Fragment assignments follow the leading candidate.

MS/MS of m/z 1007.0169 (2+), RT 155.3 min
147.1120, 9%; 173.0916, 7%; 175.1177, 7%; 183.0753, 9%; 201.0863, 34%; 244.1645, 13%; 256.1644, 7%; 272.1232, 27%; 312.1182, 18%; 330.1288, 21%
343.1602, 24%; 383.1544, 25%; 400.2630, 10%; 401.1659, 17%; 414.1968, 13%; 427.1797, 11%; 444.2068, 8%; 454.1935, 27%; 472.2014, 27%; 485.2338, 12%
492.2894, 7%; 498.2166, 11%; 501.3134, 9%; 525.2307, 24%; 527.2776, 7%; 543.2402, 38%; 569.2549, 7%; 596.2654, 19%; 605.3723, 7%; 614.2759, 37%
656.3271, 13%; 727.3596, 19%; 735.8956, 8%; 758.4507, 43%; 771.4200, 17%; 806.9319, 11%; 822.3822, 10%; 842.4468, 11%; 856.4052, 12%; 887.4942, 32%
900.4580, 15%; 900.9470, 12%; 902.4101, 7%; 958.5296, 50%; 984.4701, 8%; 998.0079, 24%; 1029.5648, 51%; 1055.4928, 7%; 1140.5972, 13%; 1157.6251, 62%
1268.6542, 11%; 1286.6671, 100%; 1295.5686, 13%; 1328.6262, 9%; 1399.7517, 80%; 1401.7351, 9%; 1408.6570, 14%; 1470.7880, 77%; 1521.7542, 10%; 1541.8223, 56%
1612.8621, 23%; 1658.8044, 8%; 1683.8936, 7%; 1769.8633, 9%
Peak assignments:
- 147.11: y1+
- 244.16: y2+
- 400.26: y3+
- 501.31: y4+
- 758.45: y7+
- 887.49: y8+
- 958.53: y9+
- 1029.56: y10+
- 1157.63: y11+
- 1286.67: y12+
- 1399.75: y13+
- 1470.79: y14+
- 735.90: y14++
- 1541.82: y15+
- 771.42: y15++
- 1612.86: y16+
- 806.93: y16++
- 1683.89: y17+
- 842.45: y17++
- 201.09: b2+
- 330.13: b3+
- 401.17: b4+
- 472.20: b5+
- 543.24: b6+
- 614.28: b7+
- 727.36: b8+
- 856.41: b9+
- 984.47: b10+
- 1055.49: b11+
- 1769.86: b18+
- 1140.60: y11-NH3+
- 1268.65: y12-H2O+
- 183.08: b2-H2O+
- 312.12: b3-H2O+
- 383.15: b4-H2O+
- 454.19: b5-H2O+
- 525.23: b6-H2O+
- 596.27: b7-H2O+
- 1295.57: b14-NH3+
- 173.09: a2+
- 444.21: a5+
- 998.01: precursor-H2O++
- 256.16: AAL internal
- 272.12: AEA internal
- 343.16: AEAA internal
Candidate peptides: {"EAEAAAALEQAAEGSLTRPK": "high, 99%"}
PTMs: none
Elemental formula: C84H141N25O32
Theoretical neutral mass: 2012.0174 Da
Error: +0.9 ppm
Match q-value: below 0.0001
Protein: Complexin-1 (cplx1, A0A8M2BKM7)
Location: 79-98
Species: Danio rerio
Precursor neutral mass: 2012.019 Da
Residues whose order the peaks leave open: E1-A2, G14-L16

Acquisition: The sample was taken from Danio rerio. Conditions of this sample: material: whole brain homogenate. Peptides were produced with trypsin as the protease. Spectra were acquired on Q Exactive.